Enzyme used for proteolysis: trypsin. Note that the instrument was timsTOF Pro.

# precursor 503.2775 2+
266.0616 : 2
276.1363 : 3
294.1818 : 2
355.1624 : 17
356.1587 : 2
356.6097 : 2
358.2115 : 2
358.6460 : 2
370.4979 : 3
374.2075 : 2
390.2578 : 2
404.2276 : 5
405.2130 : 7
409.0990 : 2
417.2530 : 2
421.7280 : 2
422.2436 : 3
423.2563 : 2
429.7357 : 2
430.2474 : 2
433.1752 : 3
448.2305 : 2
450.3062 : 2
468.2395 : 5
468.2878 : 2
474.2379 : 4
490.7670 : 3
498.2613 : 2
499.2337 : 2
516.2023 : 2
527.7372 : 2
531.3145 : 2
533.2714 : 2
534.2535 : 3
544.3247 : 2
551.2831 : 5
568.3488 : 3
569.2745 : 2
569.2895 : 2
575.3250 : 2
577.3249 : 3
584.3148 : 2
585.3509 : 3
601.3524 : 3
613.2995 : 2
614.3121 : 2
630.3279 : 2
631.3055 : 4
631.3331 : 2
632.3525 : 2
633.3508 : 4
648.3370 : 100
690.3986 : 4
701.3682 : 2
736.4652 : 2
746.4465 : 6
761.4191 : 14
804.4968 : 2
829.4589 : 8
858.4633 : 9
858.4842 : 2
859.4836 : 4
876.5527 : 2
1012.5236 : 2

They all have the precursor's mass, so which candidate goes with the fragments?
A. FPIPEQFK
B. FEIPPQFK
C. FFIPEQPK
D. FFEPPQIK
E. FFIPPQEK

Option A, FPIPEQFK. The number of matched b and y ions is 9 for A, 5 for B, 2 for C, 2 for D and 2 for E.

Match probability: 0.99
Annotation: 648.3370 [y(5)]; 355.1624 [internal PEQ]; 761.4191 [y(6)]; 858.4633 [y(7)]; 405.2130 [y(3)-NH3]; 404.2276 [y(3)-H2O]; 551.2831 [y(4)]; 631.3055 [y(5)-NH3]; 422.2436 [y(3)]; 276.1363 [internal QF]; 534.2535 [y(4)-NH3]; 584.3148 [b(5)]; 630.3279 [y(5)-H2O]; 294.1818 [y(2)]; 533.2714 [y(4)-H2O]; 358.2115 [b(3)]; 429.7357 [y(7)^2+]